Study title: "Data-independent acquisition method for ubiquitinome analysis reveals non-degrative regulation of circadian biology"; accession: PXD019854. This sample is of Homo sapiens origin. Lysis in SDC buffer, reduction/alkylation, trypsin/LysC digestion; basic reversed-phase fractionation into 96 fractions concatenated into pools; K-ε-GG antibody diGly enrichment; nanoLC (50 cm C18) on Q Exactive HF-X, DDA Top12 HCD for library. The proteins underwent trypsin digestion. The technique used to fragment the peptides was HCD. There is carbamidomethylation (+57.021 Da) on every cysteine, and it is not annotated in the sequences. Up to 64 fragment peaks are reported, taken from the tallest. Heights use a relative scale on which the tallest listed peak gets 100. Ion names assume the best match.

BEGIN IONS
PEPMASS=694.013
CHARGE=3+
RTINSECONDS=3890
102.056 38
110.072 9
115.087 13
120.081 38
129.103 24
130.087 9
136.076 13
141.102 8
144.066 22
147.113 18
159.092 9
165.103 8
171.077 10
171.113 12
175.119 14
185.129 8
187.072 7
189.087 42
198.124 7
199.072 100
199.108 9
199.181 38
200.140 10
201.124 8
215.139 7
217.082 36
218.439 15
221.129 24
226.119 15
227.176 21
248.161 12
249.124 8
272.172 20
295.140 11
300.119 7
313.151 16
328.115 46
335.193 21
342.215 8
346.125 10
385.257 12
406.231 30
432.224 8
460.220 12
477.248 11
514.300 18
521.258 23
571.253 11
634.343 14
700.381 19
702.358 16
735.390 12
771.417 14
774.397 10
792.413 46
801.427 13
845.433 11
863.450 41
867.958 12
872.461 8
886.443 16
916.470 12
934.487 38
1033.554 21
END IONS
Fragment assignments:
- y1 +K, 147.113
- y2 +T, 248.161
- y3 +S, 335.193
- y4 +A, 406.231
- y5 +D, 521.258
- y6 +L, 634.343
- y7 +T, 735.390
- y8 +G, 792.413
- y9 +A, 863.450
- y9++, 432.224
- y10 +A, 934.487
- y11 +V, 1033.554
- y16++, 867.958
- b2 +DT, 217.082
- b3 +E, 346.125
- y1-H2O, 129.103
- y1-NH3, 130.087
- y3-H2O++, 159.092
- y8-H2O, 774.397
- y9-H2O, 845.433
- y10-H2O, 916.470
- b2-H2O, 199.072
- b3-H2O, 328.115
- a2, 189.087
- internal VA, 171.113
- internal DA, 187.072
- internal PT, 199.108
- internal TL, 215.139
- internal PTN-H2O, 295.140
- internal PTN, 313.151
- internal K(gg)V, 342.215
- internal PTNF, 460.220
- internal PTNFK(gg), 702.358
- internal PTNFK(gg)V, 801.427
- imm E, 102.056
- imm F, 120.081
Sequence: DTEPTNFK(gg)VAAGTLDASTK
Chance of being right: 99%
Mods: a diglycine remnant of ubiquitin on K8; Calculated mass: 2079.0120 Da; Explained intensity: 67%; Cleavages seen: 13 of 18; From protein: Condensin complex subunit 2 (NCAPH, Q15003); Position in protein: 145-163; Precursor neutral mass: 2079.017 Da; Order taken from the database: D1-T2, P4-K8